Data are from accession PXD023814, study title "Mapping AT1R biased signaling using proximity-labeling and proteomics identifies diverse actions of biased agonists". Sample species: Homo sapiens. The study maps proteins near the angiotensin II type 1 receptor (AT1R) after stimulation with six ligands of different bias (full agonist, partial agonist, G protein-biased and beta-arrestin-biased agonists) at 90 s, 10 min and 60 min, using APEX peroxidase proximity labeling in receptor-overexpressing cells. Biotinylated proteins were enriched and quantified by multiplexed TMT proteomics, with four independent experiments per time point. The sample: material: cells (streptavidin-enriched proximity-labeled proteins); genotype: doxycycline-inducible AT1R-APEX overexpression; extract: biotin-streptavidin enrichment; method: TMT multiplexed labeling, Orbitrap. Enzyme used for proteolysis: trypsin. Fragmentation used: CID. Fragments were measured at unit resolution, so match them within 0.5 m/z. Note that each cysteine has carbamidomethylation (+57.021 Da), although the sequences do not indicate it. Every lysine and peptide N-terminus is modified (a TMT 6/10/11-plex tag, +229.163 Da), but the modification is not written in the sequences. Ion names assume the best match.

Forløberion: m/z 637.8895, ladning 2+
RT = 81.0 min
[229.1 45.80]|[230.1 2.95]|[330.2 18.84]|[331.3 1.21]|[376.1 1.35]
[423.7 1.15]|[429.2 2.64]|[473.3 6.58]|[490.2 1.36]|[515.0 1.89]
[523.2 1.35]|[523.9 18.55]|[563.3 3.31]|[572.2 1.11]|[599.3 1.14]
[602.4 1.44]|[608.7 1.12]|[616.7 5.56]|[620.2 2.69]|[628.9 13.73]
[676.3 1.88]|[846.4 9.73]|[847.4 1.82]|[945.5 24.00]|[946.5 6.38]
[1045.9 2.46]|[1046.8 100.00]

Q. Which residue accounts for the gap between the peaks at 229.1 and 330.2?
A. The gap equals 101.1 and corresponds to threonine (T), which has a residue mass of 101.0.

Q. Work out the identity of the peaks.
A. y2 = 229.1, y3 = 330.2, y4 = 429.2, b2 = 490.2, p-18^2 = 628.9, b3 = 676.3, b5 = 846.4, b5 M+1 = 847.4, b6 = 945.5, b6 M+1 = 946.5

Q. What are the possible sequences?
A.
1. FLWGIVTPL, probability 99%